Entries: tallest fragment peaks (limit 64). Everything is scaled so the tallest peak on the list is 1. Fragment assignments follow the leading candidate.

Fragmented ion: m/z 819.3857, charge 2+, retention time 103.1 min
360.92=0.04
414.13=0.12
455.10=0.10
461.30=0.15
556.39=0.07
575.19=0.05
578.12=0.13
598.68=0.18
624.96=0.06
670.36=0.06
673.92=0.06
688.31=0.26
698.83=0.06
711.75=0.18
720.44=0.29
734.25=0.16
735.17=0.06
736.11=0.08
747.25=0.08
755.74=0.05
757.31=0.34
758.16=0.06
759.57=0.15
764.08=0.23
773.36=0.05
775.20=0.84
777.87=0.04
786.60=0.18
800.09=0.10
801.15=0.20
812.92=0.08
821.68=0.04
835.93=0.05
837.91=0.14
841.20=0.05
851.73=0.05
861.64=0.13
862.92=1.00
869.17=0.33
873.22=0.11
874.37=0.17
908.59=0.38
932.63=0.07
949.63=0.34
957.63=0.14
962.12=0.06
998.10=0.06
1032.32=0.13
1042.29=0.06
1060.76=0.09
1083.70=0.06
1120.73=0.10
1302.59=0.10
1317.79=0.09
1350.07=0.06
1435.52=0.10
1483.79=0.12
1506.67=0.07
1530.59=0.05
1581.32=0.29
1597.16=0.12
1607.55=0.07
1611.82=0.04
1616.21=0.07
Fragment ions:
ion	m/z
y7	775.20
y6	688.31
b5	764.08
y8	874.37
b4	578.12
a5	736.11
y9-H2O	1042.29
y6-H2O	670.36
Likeliest peptide: FEDWWVSPSTQQK
Estimated confidence: high, 90%
Mods: none | Formula: C76H104N18O23 | Theoretical neutral mass: 1636.7522 Da | Precursor mass error: +2.9 ppm | Bond coverage: 4 of 12 | Protein's organism: Desulfovibrio falkowii | Measured neutral mass: 1636.757 Da | Residues the ladder does not order: F1-W4, P8-K13

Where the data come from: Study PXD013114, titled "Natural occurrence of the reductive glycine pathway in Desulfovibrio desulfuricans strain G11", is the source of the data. The sample material stems from Desulfovibrio falkowii. The sample: strain: G11 (DSM 7057); material: cells; medium: heterotrophic (acetate/H2/CO2/sulphate); time: late exponential phase. Digestion protease: trypsin. Measured on LTQ Orbitrap (CID). Fragment tolerance: 0.5 m/z.